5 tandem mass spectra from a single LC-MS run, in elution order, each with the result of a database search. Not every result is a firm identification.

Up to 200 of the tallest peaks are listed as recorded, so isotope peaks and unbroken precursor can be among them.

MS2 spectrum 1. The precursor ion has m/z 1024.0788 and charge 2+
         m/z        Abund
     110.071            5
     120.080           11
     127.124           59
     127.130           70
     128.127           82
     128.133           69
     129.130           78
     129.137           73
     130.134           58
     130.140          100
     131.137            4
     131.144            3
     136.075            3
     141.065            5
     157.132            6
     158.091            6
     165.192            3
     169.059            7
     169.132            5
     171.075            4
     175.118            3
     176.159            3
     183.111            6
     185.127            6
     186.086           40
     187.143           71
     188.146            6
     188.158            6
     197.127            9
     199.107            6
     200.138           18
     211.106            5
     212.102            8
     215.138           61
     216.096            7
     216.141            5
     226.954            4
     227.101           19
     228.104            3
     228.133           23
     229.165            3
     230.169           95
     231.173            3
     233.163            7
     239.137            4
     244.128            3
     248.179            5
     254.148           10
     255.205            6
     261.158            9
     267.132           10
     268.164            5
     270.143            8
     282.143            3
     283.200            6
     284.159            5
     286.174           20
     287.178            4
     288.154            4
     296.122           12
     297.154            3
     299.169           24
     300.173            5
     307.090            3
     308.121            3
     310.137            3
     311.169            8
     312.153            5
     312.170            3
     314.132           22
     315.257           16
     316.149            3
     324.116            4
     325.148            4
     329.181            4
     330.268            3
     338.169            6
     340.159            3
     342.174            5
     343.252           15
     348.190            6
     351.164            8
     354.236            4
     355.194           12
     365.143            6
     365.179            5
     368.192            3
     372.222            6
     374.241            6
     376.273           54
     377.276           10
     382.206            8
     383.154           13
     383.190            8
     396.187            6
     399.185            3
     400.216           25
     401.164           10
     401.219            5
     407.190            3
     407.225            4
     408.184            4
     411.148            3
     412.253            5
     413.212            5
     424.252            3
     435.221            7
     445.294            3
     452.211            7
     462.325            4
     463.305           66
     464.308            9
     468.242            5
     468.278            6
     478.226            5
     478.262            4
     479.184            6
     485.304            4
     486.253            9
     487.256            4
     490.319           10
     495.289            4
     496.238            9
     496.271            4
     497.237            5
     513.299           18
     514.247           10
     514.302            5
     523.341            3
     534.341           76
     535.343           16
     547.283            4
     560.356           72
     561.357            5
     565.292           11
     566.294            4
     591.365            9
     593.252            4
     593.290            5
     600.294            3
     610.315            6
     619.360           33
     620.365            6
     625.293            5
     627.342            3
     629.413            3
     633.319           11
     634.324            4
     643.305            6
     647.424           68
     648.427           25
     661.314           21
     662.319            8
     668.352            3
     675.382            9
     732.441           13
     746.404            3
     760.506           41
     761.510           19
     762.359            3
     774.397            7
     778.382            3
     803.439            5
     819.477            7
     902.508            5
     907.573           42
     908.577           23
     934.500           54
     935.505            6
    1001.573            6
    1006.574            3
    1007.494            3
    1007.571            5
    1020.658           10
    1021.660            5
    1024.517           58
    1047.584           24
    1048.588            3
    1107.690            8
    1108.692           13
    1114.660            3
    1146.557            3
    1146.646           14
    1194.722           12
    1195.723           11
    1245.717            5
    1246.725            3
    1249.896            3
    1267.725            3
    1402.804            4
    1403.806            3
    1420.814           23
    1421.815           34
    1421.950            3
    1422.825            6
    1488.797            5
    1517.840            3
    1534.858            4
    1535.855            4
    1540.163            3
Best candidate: TLANLNPESSLFIIASK[TMT6plex]
How sure: high, 99%
Fragment matches: 120.080 imm F; 127.124 tag reporter; 127.130 tag reporter; 128.127 tag reporter; 128.133 tag reporter; 129.130 tag reporter; 129.137 tag reporter; 130.134 tag reporter; 130.140 tag reporter; 131.137 tag reporter; 131.144 tag reporter; 187.143 a(2); 188.146 a(2) 13C; 197.127 b(2)-H2O; 215.138 b(2); 216.141 b(2) 13C; 230.169 whole tag; 231.173 whole tag 13C; 268.164 b(3)-H2O; 270.143 int(SSL-H2O); 286.174 b(3); 287.178 b(3) 13C; 288.154 int(SSL); 296.122 int(PES-H2O); 299.169 int(LAN); 300.173 int(LAN) 13C; 314.132 int(PES); 342.174 int(NLN); 348.190 int(SLF); 372.222 a(4); 374.241 int(LFI); 376.273 y(1); 377.276 y(1) 13C; 382.206 b(4)-H2O; 383.190 b(4)-NH3; 400.216 b(4); 401.164 int(PESS); 401.219 b(4) 13C; 412.253 int(LANL); 413.212 int(ANLN); 435.221 int(SSLF); 445.294 y(2)-H2O; 463.305 y(2); 464.308 y(2) 13C; 485.304 a(5); 495.289 b(5)-H2O; 496.271 b(5)-NH3; 513.299 b(5); 514.247 int(PESSL); 514.302 b(5) 13C; 534.341 y(3); 535.343 y(3) 13C; 610.315 b(6)-NH3; 627.342 b(6); 629.413 y(4)-H2O; 647.424 y(4); 648.427 y(4) 13C; 661.314 int(PESSLF); 662.319 int(PESSLF) 13C; 760.506 y(5); 761.510 y(5) 13C; 907.573 y(6); 908.577 y(6) 13C; 1020.658 y(7); 1021.660 y(7) 13C; 1107.690 y(8); 1194.722 y(9); 1195.723 y(9) 13C; 1402.804 y(11)-H2O; 1403.806 y(11)-H2O 13C; 1420.814 y(11); 1421.815 y(11) 13C; 1422.825 y(11) 13C2; 1517.840 y(12)-NH3; 1534.858 y(12); 1535.855 y(12) 13C

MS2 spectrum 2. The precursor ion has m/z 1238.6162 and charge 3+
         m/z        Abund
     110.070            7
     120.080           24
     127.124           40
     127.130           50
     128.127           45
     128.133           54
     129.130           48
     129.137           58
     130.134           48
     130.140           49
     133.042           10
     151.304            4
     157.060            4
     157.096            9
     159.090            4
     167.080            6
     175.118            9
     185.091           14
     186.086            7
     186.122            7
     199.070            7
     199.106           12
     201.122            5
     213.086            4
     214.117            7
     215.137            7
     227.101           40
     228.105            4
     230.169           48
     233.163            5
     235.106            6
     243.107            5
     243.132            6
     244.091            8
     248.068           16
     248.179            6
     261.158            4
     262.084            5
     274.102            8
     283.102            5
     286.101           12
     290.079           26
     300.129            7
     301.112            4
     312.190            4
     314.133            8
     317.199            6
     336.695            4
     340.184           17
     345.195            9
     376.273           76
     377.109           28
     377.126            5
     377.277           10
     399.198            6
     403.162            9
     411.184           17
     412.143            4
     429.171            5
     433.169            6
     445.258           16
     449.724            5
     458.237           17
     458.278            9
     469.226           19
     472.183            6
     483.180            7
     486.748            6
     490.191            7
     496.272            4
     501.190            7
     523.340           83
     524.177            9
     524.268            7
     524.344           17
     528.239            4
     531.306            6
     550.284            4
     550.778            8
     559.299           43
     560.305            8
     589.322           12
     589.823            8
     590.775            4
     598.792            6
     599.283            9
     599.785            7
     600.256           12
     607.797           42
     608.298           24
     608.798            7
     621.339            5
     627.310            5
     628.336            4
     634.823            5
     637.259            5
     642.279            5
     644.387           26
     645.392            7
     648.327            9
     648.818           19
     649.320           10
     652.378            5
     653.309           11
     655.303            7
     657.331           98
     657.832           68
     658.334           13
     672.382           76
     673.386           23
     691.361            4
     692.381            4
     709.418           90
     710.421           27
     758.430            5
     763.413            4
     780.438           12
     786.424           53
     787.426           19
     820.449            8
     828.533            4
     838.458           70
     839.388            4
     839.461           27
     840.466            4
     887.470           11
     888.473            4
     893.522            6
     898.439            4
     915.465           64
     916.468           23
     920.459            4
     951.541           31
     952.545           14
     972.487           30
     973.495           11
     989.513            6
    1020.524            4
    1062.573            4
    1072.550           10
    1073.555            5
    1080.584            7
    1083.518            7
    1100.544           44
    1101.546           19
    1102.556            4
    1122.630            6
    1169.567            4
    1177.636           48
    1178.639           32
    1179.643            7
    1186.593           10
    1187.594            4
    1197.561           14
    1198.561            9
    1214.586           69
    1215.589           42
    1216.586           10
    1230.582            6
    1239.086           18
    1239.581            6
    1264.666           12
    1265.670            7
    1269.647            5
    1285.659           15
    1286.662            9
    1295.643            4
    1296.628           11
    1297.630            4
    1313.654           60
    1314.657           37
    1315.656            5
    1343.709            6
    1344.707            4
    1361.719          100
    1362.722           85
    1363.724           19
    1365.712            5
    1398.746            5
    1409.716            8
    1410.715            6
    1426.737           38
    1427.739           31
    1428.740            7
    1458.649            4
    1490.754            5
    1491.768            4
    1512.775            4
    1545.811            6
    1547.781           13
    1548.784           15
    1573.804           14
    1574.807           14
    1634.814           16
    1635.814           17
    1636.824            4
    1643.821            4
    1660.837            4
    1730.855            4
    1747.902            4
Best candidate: [TMT6plex]-SQNINEGQNVLFTC[Carbamidomethyl]EISGEPSPEIEWFK[TMT6plex] with an M+3 precursor
How sure: high, 99%
Fragment matches: 120.080 imm F; 127.124 tag reporter; 127.130 tag reporter; 128.127 tag reporter; 128.133 tag reporter; 129.130 tag reporter; 129.137 tag reporter; 130.134 tag reporter; 130.140 tag reporter; 133.042 imm C(cam); 157.096 int(PS-CO); 159.090 imm W; 167.080 int(PS-H2O); 185.091 int(PS); 186.086 int(GQ); 186.122 int(NV-CO); 199.106 int(EP-CO); 201.122 int(IS); 214.117 int(NV); 215.137 int(EI-CO); 227.101 int(EP); 228.105 int(EP) 13C; 230.169 whole tag; 233.163 int(LF-CO); 243.107 int(QN); 243.132 int(EI); 244.091 int(NE); 261.158 int(LF); 262.084 int(TC[Carbamidomethyl]); 274.102 int(SGE); 283.102 int(NEG-H2O); 290.079 int(C[Carbamidomethyl]E); 300.129 int(GQN); 301.112 int(NEG); 314.133 int(EPS); 317.199 b(1); 340.184 int(PEI); 376.273 y(1); 377.277 y(1) 13C; 399.198 int(GQNV); 403.162 int(C[Carbamidomethyl]EI); 411.184 int(EPSP); 429.171 int(NEGQ); 445.258 b(2); 469.226 int(PEIE); 490.191 int(C[Carbamidomethyl]EIS); 523.340 y(2); 524.268 int(PSPEI); 524.344 y(2) 13C; 531.306 a(3); 559.299 b(3); 560.305 b(3) 13C; 589.322 y(7)^2; 589.823 y(7)^2 13C; 644.387 a(4); 645.392 a(4) 13C; 653.309 int(PSPEIE); 655.303 int(PEIEW); 672.382 b(4); 673.386 b(4) 13C; 709.418 y(3); 710.421 y(3) 13C; 758.430 a(5); 786.424 b(5); 787.426 b(5) 13C; 820.449 y(4)-H2O; 838.458 y(4); 839.461 y(4) 13C; 840.466 y(4) 13C2; 887.470 a(6); 888.473 a(6) 13C; 898.439 b(6)-NH3; 915.465 b(6); 916.468 b(6) 13C; 951.541 y(5); 952.545 y(5) 13C; 972.487 b(7); 973.495 b(7) 13C; 1062.573 y(6)-H2O; 1072.550 a(8); 1073.555 a(8) 13C; 1080.584 y(6); 1083.518 b(8)-NH3; 1100.544 b(8); 1101.546 b(8) 13C; 1102.556 b(8) 13C2; 1177.636 y(7); 1178.639 y(7) 13C; 1179.643 y(7) 13C2; 1186.593 a(9); 1187.594 a(9) 13C; 1197.561 b(9)-NH3; 1198.561 b(9)-NH3 13C; 1214.586 b(9); 1215.589 b(9) 13C; 1216.586 b(9) 13C2; 1264.666 y(8); 1265.670 y(8) 13C; 1285.659 a(10); 1286.662 a(10) 13C; 1295.643 b(10)-H2O; 1296.628 b(10)-NH3; 1297.630 b(10)-NH3 13C; 1313.654 b(10); 1314.657 b(10) 13C; 1315.656 b(10) 13C2; 1343.709 y(9)-H2O; 1344.707 y(9)-H2O 13C; 1361.719 y(9); 1362.722 y(9) 13C; 1363.724 y(9) 13C2; 1398.746 a(11); 1409.716 b(11)-NH3; 1410.715 b(11)-NH3 13C; 1426.737 b(11); 1427.739 b(11) 13C; 1428.740 b(11) 13C2; 1490.754 y(10); 1491.768 y(10) 13C; 1545.811 a(12); 1547.781 y(11); 1548.784 y(11) 13C; 1573.804 b(12); 1574.807 b(12) 13C; 1634.814 y(12); 1635.814 y(12) 13C; 1636.824 y(12) 13C2; 1730.855 y(13)-NH3; 1747.902 y(13)

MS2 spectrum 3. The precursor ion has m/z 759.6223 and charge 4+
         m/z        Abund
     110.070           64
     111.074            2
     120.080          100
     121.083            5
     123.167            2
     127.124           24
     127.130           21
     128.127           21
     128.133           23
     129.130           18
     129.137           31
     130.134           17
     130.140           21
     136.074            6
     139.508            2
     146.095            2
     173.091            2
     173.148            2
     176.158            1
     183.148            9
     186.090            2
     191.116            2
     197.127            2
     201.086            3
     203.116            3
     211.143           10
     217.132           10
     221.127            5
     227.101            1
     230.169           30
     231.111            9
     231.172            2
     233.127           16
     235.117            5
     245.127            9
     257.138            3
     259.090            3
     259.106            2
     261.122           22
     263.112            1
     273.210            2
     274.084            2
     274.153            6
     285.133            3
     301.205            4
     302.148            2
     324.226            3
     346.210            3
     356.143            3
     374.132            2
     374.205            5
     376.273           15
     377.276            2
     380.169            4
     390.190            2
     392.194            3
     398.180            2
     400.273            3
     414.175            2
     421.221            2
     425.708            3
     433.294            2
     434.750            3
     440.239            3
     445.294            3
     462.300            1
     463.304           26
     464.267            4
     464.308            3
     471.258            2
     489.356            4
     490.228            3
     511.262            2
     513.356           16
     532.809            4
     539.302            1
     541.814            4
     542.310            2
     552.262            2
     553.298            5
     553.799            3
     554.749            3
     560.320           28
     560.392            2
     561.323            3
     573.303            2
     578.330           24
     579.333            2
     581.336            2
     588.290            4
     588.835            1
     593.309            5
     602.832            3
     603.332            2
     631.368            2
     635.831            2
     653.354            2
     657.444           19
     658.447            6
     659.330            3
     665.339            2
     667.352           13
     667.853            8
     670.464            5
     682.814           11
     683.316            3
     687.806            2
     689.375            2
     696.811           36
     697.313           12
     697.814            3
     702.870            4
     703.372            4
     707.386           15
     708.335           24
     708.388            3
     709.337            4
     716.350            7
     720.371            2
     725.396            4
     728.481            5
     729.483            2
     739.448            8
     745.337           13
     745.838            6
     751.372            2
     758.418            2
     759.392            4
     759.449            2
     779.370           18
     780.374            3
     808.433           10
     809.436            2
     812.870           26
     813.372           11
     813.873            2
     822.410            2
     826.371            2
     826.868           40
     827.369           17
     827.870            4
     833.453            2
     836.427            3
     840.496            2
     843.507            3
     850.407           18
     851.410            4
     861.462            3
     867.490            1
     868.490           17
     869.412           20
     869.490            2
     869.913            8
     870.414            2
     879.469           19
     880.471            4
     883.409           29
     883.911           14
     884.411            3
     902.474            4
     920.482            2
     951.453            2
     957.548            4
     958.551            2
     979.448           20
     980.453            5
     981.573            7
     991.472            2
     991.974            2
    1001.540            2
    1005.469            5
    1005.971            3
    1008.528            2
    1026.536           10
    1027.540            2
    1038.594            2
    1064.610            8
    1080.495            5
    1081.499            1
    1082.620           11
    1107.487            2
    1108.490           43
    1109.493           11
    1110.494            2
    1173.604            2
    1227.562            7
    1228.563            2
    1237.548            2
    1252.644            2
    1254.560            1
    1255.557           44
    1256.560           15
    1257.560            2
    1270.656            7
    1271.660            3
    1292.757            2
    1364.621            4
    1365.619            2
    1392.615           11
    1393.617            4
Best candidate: unknown

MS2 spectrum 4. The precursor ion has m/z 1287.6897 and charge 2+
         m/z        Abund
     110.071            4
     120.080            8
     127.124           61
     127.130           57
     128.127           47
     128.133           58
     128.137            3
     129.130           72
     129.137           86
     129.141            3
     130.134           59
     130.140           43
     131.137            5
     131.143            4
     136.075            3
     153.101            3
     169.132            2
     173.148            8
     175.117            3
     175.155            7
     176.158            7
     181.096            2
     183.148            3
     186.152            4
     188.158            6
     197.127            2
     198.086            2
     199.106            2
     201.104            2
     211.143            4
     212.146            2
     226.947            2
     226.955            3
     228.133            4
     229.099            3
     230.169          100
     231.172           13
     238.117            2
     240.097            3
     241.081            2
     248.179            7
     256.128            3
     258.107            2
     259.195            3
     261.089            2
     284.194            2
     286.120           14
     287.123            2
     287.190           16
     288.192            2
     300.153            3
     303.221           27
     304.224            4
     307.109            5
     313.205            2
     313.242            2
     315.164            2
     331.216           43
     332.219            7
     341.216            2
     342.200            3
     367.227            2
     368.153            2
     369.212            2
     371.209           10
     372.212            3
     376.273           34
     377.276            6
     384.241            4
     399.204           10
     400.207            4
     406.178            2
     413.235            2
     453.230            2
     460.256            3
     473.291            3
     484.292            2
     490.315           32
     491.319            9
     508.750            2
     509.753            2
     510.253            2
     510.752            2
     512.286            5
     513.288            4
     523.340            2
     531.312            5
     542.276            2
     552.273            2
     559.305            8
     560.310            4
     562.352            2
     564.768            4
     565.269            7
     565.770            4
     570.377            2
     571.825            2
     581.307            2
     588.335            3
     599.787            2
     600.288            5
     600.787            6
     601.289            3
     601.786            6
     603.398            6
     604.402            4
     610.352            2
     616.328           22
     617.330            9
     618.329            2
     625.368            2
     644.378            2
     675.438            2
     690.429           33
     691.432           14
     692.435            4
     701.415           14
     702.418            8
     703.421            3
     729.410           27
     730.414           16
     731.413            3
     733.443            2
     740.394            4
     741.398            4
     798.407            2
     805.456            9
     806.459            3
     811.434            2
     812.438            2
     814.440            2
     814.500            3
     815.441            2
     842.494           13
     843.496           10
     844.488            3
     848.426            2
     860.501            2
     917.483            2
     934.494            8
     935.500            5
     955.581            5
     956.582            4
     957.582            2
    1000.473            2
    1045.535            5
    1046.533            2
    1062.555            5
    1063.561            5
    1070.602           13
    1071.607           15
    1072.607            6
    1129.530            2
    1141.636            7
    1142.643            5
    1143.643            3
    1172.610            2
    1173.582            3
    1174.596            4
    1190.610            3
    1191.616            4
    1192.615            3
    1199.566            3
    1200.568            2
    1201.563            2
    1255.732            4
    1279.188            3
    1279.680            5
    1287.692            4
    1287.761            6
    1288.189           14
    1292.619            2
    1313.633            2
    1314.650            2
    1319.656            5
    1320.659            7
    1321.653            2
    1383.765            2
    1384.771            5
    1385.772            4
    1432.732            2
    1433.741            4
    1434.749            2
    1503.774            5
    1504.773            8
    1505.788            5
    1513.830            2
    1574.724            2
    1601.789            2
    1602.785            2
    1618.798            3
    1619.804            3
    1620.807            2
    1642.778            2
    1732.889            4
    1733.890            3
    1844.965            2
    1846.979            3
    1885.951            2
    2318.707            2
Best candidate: [TMT6plex]-TPMGIILDALEQQEDSINK[TMT6plex] with an M+1 precursor
How sure: high, 99%
Fragment matches: 127.124 tag reporter; 127.130 tag reporter; 128.127 tag reporter; 128.133 tag reporter; 128.137 tag reporter; 129.130 tag reporter; 129.137 tag reporter; 129.141 tag reporter; 130.134 tag reporter; 130.140 tag reporter; 131.137 tag reporter; 131.143 tag reporter; 201.104 int(PM-CO); 228.133 int(IN); 229.099 int(PM); 230.169 whole tag; 231.172 whole tag 13C; 240.097 int(EQ-H2O); 258.107 int(EQ); 284.194 int(GII); 286.120 int(PMG); 287.123 int(PMG) 13C; 300.153 int(LDA); 303.221 a(1); 304.224 a(1) 13C; 315.164 int(SIN); 331.216 b(1); 332.219 b(1) 13C; 342.200 int(ILD); 376.273 y(1); 377.276 y(1) 13C; 399.204 int(PMGI); 400.207 int(PMGI) 13C; 413.235 int(ILDA); 473.291 y(2)-NH3; 490.315 y(2); 491.319 y(2) 13C; 512.286 int(PMGII); 513.288 int(PMGII) 13C; 531.312 a(3); 559.305 b(3); 560.310 b(3) 13C; 588.335 a(4); 603.398 y(3); 604.402 y(3) 13C; 616.328 b(4); 617.330 b(4) 13C; 618.329 b(4) 13C2; 625.368 int(PMGIIL); 690.429 y(4); 691.432 y(4) 13C; 692.435 y(4) 13C2; 701.415 a(5); 702.418 a(5) 13C; 703.421 a(5) 13C2; 729.410 b(5); 730.414 b(5) 13C; 731.413 b(5) 13C2; 805.456 y(5); 806.459 y(5) 13C; 814.500 a(6); 842.494 b(6); 843.496 b(6) 13C; 934.494 y(6); 935.500 y(6) 13C; 955.581 b(7); 956.582 b(7) 13C; 957.582 b(7) 13C2; 1045.535 y(7)-NH3; 1046.533 y(7)-NH3 13C; 1062.555 y(7); 1063.561 y(7) 13C; 1070.602 b(8); 1071.607 b(8) 13C; 1072.607 b(8) 13C2; 1141.636 b(9); 1142.643 b(9) 13C; 1143.643 b(9) 13C2; 1172.610 y(8)-H2O; 1173.582 y(8)-NH3; 1174.596 y(8)-NH3 13C; 1190.610 y(8); 1191.616 y(8) 13C; 1192.615 y(8) 13C2; 1319.656 y(9); 1320.659 y(9) 13C; 1321.653 y(9) 13C2; 1383.765 b(11); 1384.771 b(11) 13C; 1385.772 b(11) 13C2; 1432.732 y(10); 1433.741 y(10) 13C; 1434.749 y(10) 13C2; 1503.774 y(11); 1504.773 y(11) 13C; 1505.788 y(11) 13C2; 1618.798 y(12); 1619.804 y(12) 13C; 1620.807 y(12) 13C2; 1844.965 y(14)

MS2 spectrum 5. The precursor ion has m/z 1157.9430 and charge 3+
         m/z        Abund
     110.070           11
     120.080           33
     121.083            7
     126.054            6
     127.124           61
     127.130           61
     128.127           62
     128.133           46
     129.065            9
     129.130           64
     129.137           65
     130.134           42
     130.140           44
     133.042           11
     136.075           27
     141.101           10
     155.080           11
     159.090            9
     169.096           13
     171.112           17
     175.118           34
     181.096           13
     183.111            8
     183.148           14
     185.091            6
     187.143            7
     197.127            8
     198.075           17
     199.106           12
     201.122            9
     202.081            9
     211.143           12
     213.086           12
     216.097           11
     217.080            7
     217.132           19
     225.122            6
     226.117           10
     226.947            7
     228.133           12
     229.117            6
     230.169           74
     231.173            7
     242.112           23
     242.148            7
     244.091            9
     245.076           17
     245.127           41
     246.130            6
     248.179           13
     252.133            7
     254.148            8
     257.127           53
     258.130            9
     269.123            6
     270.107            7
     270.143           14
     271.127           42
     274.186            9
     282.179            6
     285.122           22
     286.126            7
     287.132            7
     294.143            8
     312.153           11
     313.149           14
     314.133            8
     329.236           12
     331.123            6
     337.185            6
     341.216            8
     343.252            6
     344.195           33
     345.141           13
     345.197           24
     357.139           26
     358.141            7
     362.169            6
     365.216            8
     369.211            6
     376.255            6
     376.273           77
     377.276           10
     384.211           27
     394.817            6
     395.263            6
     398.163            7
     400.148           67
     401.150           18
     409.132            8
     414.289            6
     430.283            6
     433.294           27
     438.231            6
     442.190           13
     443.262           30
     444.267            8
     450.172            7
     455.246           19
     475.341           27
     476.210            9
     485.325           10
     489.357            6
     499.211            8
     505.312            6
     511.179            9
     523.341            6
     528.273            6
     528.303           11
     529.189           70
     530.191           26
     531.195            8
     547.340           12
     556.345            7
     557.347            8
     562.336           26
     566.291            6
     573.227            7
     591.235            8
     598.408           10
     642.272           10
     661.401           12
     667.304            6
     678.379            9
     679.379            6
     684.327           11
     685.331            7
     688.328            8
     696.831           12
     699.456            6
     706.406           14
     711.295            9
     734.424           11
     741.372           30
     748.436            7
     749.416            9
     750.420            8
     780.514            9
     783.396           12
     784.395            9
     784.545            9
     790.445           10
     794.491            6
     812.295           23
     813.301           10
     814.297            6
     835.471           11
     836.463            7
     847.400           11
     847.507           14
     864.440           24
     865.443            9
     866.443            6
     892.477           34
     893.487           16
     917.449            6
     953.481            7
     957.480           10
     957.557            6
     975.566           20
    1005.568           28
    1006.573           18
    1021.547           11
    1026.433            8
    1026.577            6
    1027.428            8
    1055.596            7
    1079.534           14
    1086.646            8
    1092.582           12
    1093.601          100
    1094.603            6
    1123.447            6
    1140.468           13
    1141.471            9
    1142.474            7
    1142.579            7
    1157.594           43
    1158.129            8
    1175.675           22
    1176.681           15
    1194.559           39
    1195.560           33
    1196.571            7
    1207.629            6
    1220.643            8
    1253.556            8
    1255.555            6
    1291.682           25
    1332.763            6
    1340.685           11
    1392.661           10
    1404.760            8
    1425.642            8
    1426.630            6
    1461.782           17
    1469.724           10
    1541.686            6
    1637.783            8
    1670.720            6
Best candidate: [TMT6plex]-VFAMADSQDPTM[Oxidation]IGVAVDTVGILGSSVEGK[TMT6plex] with an M+3 precursor
How sure: fairly high, 90%
Fragment matches: 120.080 imm F; 121.083 imm F 13C; 127.124 tag reporter; 127.130 tag reporter; 128.127 tag reporter; 128.133 tag reporter; 129.130 tag reporter; 129.137 tag reporter; 130.134 tag reporter; 130.140 tag reporter; 228.133 int(GVA); 230.169 whole tag; 231.173 whole tag 13C; 314.133 int(DPT); 329.236 b(1); 331.123 int(DSQ); 341.216 int(IGVA); 362.169 int(TM[Oxidation]I); 376.273 y(1); 377.276 y(1) 13C; 433.294 y(2); 438.231 y(7)-NH3^2; 442.190 int(QDPT); 547.340 b(3); 562.336 y(3); 661.401 y(4); 678.379 b(4); 679.379 b(4) 13C; 748.436 y(5); 749.416 b(5); 750.420 b(5) 13C; 835.471 y(6); 864.440 b(6); 865.443 b(6) 13C; 866.443 b(6) 13C2; 1005.568 y(8); 1006.573 y(8) 13C; 1079.534 b(8); 1175.675 y(10); 1176.681 y(10) 13C; 1194.559 b(9); 1195.560 b(9) 13C; 1196.571 b(9) 13C2; 1392.661 b(11)

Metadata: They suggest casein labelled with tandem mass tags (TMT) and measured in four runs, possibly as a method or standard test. Cleaved with trypsin. Fragmented using HCD.